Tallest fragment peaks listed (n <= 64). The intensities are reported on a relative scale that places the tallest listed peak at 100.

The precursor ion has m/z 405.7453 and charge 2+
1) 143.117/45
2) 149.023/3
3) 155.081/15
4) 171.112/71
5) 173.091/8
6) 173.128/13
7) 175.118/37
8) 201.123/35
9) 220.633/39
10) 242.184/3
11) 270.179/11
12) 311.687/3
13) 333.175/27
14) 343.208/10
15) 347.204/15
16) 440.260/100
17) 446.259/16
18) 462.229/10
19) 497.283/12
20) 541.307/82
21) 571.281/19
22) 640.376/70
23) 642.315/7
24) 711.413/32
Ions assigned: y1 +R (175.118), y3 +PA (343.208), y4 +P (440.260), y4^2 (220.633), y5 +T (541.307), y6 +V (640.376), y7 +A (711.413), b2 +VA (171.112), b3 +V (270.179), y6-H2O^2 (311.687), y7-H2O^2 (347.204), a2 (143.117), a3 (242.184), internal-VT-CO (173.128), internal-VT (201.123)
Likeliest peptide: VAVTPPAR (confidence 99%)
Modifications: none
Molecular formula: C36H63N11O10
Calculated monoisotopic mass: 809.4759 Da
Precursor error: +0.1 ppm
Matched intensity: 83%
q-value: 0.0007
Measured neutral mass: 809.476 Da
Order not shown by the fragments: P6-A7

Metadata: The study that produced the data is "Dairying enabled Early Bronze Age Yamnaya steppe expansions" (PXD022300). Protease for the digest: trypsin. The instrument in this experiment was Q Exactive HF.